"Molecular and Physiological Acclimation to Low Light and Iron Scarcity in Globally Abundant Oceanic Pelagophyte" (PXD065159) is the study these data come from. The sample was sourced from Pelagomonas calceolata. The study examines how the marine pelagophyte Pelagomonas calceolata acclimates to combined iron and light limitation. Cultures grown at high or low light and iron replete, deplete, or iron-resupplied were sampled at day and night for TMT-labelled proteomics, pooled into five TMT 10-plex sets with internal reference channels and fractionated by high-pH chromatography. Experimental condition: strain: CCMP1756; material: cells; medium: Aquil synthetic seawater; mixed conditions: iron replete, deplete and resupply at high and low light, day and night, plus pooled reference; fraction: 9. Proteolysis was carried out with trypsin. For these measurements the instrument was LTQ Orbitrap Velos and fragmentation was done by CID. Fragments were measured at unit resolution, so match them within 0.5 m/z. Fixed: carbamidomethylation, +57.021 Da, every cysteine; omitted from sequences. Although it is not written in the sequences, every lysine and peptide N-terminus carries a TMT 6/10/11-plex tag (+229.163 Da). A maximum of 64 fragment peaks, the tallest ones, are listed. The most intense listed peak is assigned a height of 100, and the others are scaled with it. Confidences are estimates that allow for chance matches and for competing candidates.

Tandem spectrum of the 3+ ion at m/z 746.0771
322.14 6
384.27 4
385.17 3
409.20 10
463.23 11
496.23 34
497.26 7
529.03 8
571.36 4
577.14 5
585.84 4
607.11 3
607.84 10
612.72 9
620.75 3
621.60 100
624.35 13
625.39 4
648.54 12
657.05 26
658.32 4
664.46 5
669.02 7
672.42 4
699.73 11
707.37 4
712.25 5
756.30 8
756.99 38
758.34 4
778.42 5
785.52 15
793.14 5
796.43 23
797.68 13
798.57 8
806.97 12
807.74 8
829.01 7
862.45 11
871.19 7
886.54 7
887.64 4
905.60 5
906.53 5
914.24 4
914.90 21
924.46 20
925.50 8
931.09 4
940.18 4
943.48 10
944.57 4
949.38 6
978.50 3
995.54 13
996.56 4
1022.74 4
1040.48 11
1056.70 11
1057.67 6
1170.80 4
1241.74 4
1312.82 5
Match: ILDTLTGLNAAQATQSSFR
Confidence in the match: 99%
Explained intensity: 64%
Bond coverage: 14 of 18
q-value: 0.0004
From protein: ATP-dependent protease ATPase subunit HslU (PECAL_1P20730, A0A8J2WET5)
Peaks accounted for: 621.60 is b10 2+, 496.23 is y4, 657.05 is b11 2+, 796.43 is y7, 914.90 is b16 2+, 924.46 is y8, 785.52 is b5, 995.54 is y9, 624.35 is y5, 806.97 is b14 2+, 1056.70 is b8, 409.20 is y3, 943.48 is b7, 529.03 is b8 2+, 925.50 is y8 iso1, 886.54 is b6, 497.26 is y4 iso1, 871.19 is b15 2+, 1057.67 is b8 iso1, 322.14 is y2, 1312.82 is b11, 778.42 is y7-H2O, 905.60 is b16-H2O 2+, 944.57 is b7 iso1, 672.42 is b4, 1170.80 is b9, 887.64 is b6 iso1, 1241.74 is b10, 571.36 is b3, 707.37 is y6-H2O, 625.39 is y5 iso1, 585.84 is b9 2+, 996.56 is y9 iso1, 978.50 is y9-NH3